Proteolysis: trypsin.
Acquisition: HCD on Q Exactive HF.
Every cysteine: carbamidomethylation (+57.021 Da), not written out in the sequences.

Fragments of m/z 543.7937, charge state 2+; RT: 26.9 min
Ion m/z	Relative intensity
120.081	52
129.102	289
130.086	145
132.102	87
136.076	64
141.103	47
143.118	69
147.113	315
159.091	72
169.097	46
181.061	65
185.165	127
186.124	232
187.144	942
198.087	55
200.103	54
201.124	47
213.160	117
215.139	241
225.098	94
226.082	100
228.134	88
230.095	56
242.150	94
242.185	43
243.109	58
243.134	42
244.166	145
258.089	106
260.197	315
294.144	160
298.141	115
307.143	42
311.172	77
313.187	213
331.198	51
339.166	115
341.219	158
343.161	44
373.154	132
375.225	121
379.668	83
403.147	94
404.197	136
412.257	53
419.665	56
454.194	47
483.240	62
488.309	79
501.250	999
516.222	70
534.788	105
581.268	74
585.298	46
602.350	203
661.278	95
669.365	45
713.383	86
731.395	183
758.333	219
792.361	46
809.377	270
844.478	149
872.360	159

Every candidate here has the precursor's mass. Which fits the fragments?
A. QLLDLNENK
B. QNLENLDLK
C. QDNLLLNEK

Choice B (QNLENLDLK). The counts of b and y ions that match are 2 for A, 8 for B and 1 for C.

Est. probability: 0.99
Assigned peaks:
mz,ion
129.10,y1-H2O
130.09,y1-NH3
147.11,y1
225.10,b2-H2O
226.08,b2-NH3
242.19,y2-H2O
243.11,b2
260.20,y2
339.17,b3-NH3
343.16,int. NLD
375.23,y3
488.31,y4
534.79,precursor-H2O++
581.27,b5-H2O
602.35,y5
713.38,y6-H2O
731.40,y6
809.38,b7-H2O
844.48,y7